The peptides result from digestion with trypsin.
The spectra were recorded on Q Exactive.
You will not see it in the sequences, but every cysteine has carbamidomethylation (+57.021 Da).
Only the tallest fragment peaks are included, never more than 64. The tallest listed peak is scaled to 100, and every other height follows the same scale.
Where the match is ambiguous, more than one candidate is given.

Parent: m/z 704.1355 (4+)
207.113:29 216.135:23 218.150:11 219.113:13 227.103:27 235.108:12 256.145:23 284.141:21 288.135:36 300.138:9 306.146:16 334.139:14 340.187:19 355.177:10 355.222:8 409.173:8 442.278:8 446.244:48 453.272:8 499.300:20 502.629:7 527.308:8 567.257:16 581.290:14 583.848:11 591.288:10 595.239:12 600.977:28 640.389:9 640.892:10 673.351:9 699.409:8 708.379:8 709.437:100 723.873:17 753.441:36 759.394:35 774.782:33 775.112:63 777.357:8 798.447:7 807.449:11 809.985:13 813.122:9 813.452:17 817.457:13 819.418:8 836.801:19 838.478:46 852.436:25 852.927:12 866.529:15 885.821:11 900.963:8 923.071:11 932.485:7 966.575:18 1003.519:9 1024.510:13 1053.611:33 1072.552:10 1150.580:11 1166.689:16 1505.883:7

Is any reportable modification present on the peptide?
No, none.

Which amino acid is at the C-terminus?
That is arginine (R).

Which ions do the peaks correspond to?
207.113 int(SF-CO)
216.135 int(SK)
219.113 int(FA)
227.103 int(PE)
235.108 int(SF)
288.135 b3-H2O
306.146 b3
334.139 int(FAD)
340.187 int(LPE)
355.222 y7++
442.278 y4
453.272 int(ILPE)
499.300 y5
502.629 y14+++
527.308 y10++
583.848 y11++
591.288 int(PENHI)
640.389 y12++
640.892 y12++ isotope
699.409 y19+++
709.437 y7
753.441 y14++
774.782 y21+++
775.112 y21+++ isotope
809.985 y15++
813.122 y22+++
813.452 y22+++ isotope
836.801 y23+++
838.478 y8
866.529 y16++
885.821 y24+++
923.071 y17++
966.575 y9
1053.611 y10
1166.689 y11
1505.883 y14

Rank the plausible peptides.
ASFADPENHIILPEIISKEPLGPAVR (confidence 0.99)

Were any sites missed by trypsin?
After K18; 1 in total.

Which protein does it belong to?
L-aspartate-binding protein / L-glutamate-binding protein / L-glutamine-binding protein / L-asparagine-binding protein (Pden_0793, A1B061), residues 207 to 232.